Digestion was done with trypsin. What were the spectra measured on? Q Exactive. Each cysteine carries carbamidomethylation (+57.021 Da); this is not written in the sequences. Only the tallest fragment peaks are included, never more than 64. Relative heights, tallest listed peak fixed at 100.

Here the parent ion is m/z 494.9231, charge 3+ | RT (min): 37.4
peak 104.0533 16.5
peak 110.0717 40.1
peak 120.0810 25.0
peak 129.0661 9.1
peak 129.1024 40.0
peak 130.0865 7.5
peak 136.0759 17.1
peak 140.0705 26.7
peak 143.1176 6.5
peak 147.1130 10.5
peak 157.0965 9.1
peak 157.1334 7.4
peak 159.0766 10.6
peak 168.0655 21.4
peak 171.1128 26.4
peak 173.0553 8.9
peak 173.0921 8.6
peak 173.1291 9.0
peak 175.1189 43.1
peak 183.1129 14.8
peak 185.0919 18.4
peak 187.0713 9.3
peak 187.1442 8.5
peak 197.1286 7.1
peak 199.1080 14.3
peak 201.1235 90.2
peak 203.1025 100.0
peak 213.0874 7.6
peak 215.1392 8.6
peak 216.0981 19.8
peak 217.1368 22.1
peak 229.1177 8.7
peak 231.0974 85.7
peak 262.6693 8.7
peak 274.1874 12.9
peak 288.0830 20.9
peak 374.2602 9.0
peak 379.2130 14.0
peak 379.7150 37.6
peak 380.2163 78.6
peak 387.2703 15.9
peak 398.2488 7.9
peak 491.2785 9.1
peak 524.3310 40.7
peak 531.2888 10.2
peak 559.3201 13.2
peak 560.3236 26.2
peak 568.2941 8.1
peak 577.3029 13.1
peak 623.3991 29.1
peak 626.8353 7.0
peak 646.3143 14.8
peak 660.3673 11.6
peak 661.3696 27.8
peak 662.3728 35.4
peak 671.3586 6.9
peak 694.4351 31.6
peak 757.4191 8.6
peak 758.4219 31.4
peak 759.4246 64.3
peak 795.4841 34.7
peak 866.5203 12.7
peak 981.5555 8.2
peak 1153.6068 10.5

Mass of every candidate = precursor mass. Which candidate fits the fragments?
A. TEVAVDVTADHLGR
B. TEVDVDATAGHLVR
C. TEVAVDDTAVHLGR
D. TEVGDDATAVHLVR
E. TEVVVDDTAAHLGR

D
b and y ions with a match: 5 for A, 9 for B, 5 for C, 16 for D and 5 for E.

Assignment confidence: almost certain, 99%
Fragment matches:
| m/z | ion |
|---|---|
| 110.0717 | immonium H |
| 175.1189 | y1 |
| 203.1025 | a2 |
| 213.0874 | b2-H2O |
| 231.0974 | b2 |
| 262.6693 | y4^2 |
| 274.1874 | y2 |
| 288.0830 | int(GDD) |
| 387.2703 | y3 |
| 398.2488 | y7^2 |
| 491.2785 | y9^2 |
| 524.3310 | y4 |
| 568.2941 | y11-H2O^2 |
| 577.3029 | y11^2 |
| 623.3991 | y5 |
| 626.8353 | y12^2 |
| 694.4351 | y6 |
| 795.4841 | y7 |
| 866.5203 | y8 |
| 981.5555 | y9 |
| 1153.6068 | y11 |